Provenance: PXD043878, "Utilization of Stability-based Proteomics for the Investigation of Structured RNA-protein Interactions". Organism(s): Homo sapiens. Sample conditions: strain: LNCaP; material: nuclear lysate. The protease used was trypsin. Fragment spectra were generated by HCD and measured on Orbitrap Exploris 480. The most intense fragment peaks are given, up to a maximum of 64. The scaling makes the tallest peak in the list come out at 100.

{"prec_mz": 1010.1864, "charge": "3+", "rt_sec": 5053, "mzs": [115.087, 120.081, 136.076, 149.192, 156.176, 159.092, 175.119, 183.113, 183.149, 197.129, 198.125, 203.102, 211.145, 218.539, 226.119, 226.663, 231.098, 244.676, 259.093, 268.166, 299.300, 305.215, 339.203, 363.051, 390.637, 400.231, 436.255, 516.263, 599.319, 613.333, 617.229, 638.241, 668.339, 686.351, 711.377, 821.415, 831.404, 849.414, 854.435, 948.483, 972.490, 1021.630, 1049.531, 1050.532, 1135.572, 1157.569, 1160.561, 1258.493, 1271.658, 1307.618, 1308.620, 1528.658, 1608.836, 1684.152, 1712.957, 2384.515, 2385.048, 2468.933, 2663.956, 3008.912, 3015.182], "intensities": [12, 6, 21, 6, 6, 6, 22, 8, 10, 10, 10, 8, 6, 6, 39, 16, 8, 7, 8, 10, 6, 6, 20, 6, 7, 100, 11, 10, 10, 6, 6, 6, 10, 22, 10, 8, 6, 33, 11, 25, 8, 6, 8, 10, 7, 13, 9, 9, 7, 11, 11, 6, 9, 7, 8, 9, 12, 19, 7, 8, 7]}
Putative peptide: [TMTpro]-MYSYVTEELPQLINANFPVDPQR - 0.99
Modifications: a TMTpro tag on the N-terminus | Molecular formula: C131[13C]7H211N31[15N]2O41S | Monoisotopic mass: 3027.5336 Da | Mass error: +1.2 ppm | From protein: S-formylglutathione hydrolase (ESD, P10768) | Position in protein: 120-142 | Taxon: Homo sapiens | Order taken from the database: L9-I13, N14-A15, N16-F17, P18-D20, P21-Q22
Peaks accounted for: y3 at 400.231 | internal-PQ at 226.119 | b4 at 849.414 | b5 at 948.483 | b3 at 686.351 | y1 at 175.119 | immonium Y at 136.076 | internal-LPQ at 339.203 | y10 at 1157.569 | b1 at 436.255 | b8 M+1 at 1308.620 | b8 at 1307.618 | b3-H2O at 668.339 | internal-PV at 197.129 | b2 at 599.319 | internal-LP-CO at 183.149 | y6 at 711.377 | internal-PQ-CO at 198.125 | b6 M+1 at 1050.532 | b7-H2O at 1160.561 | a4 at 821.415 | b6 at 1049.531 | internal-TE at 231.098 | internal-TE-CO at 203.102 | y8 at 972.490 | internal-EE at 259.093 | cleaved tag at 305.215 | internal-LP at 211.145 | immonium F at 120.081 | b4-H2O at 831.404